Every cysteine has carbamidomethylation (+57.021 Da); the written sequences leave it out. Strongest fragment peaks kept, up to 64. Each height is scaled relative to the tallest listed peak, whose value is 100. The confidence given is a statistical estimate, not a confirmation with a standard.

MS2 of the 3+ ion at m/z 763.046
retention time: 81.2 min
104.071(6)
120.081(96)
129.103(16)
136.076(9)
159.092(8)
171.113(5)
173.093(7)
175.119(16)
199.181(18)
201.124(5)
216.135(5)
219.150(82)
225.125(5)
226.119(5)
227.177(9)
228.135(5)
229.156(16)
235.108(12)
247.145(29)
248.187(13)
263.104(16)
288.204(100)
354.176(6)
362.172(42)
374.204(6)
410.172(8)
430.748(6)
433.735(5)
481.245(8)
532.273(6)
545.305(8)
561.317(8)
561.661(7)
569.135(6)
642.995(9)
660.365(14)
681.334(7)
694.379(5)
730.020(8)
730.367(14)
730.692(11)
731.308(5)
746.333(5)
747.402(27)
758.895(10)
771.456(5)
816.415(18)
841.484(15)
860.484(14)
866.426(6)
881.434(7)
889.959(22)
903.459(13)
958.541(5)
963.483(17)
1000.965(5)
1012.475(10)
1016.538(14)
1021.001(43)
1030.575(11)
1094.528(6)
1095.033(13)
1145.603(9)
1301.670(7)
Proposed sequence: VFDFFDENKDGLISKEDLR [near certain, 99%]
Monoisotopic mass: 2286.1168 Da
Backbone bonds with an ion: 15 of 18
Stretches of unproven order: N8-K9, G11-L12, E16-D17
Explained peaks:
* 120.081 = Imm-F
* 171.113 = internal GL
* 175.119 = y1
* 199.181 = internal LI-28
* 201.124 = internal IS
* 216.135 = internal SK
* 219.150 = a2
* 227.177 = internal LI
* 235.108 = internal FD-28
* 247.145 = b2
* 263.104 = internal FD
* 288.204 = y2
* 362.172 = b3
* 374.204 = y6^2+
* 410.172 = internal FDF
* 430.748 = y7^2+
* 532.273 = y4
* 660.365 = y5
* 694.379 = y12^2+
* 730.020 = y18^3+
* 730.367 = y6-17
* 747.402 = y6
* 758.895 = y13^2+
* 816.415 = y14^2+
* 860.484 = y7
* 881.434 = y15-17^2+
* 889.959 = y15^2+
* 963.483 = y16^2+
* 1012.475 = y17-17^2+
* 1021.001 = y17^2+
* 1030.575 = y9
* 1094.528 = y18^2+
* 1095.033 = y18^2+ isotope
* 1145.603 = y10

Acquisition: The sample under study is from Marchantia polymorpha. Proteolysis: trypsin. Mass spectrometer: Q Exactive. Fragmentation method: HCD.